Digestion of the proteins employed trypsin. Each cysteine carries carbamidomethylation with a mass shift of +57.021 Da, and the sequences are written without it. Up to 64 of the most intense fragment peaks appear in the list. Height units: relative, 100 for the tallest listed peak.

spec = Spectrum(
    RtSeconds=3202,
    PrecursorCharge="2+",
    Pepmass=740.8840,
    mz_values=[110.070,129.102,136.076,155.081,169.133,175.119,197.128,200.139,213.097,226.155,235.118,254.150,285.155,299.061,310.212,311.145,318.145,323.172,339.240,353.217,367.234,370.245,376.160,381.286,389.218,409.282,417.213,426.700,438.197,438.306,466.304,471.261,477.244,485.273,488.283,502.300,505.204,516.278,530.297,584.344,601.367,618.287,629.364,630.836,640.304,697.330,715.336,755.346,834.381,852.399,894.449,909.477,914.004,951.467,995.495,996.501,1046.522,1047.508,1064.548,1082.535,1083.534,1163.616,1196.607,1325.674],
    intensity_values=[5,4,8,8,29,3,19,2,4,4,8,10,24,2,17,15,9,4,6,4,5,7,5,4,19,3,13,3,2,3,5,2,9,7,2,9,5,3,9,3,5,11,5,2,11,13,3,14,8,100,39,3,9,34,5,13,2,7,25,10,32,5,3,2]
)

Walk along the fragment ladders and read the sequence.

Precursor m/z 740.8840 at 2+ works out to 1479.753 Da neutral mass.

With water plus a proton (19.018) as the starting point, the y ladder from the C-terminus reads:
y2 213.097: +194.079 = maybe G + H; order not shown
y3 376.160: +163.063 = Y
y4 505.204: +129.044 = E
y5 618.287: +113.083 = L/I
y6 755.346: +137.059 = H
y7 852.399: +97.053 = P
y8 951.467: +99.068 = V
y9 1064.548: +113.081 = L/I
y10 1163.616: +99.068 = V
Mass difference, last y ion to MH+: 317.14 = a stretch that the mass alone does not identify

b ions, from the N-terminus, starting at a proton (1.007):
b ion 318.145: +317.138 = maybe M + W; order not shown
b ion 417.213: +99.068 = V
b ion 530.297: +113.084 = L/I
b ion 629.364: +99.067 = V
b ion 1325.674: +696.310 = a stretch that the mass alone does not identify
MH+ minus water minus the last b ion: 137.08 = H

Between the cleavages of b 1325.674 and y 213.097, by the precursor mass: 57.00 = G

These singly charged ions give only part of the sequence: (317.138 Da)VLVPHLEYGH. Leu and Ile weigh the same, so both are written L.

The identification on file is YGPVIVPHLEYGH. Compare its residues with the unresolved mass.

The gap of 317.138 is YGP, calculated 317.138.
Its calculated mass is 1479.751 Da, and the precursor gives 1479.753.

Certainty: 99%
Assigned peaks: 213.097 y(2), 376.160 y(3), 505.204 y(4), 618.287 y(5), 755.346 y(6), 852.399 y(7), 426.700 y(7) 2+, 951.467 y(8), 1064.548 y(9), 1163.616 y(10), 630.836 y(11) 2+, 318.145 b(3), 417.213 b(4), 530.297 b(5), 629.364 b(6), 1325.674 b(12), 834.381 y(7)-H2O, 389.218 a(4), 502.300 a(5), 601.367 a(6), 155.081 int. GP, 169.133 int. PV-CO, 197.128 int. PV, 235.118 int. PH, 254.150 int. GPV, 310.212 int. PVI, 367.234 int. GPVI, 409.282 int. PVIV, 477.244 int. PHLE, 640.304 int. PHLEY, 697.330 int. PHLEYG, 110.070 immonium H, 136.076 immonium Y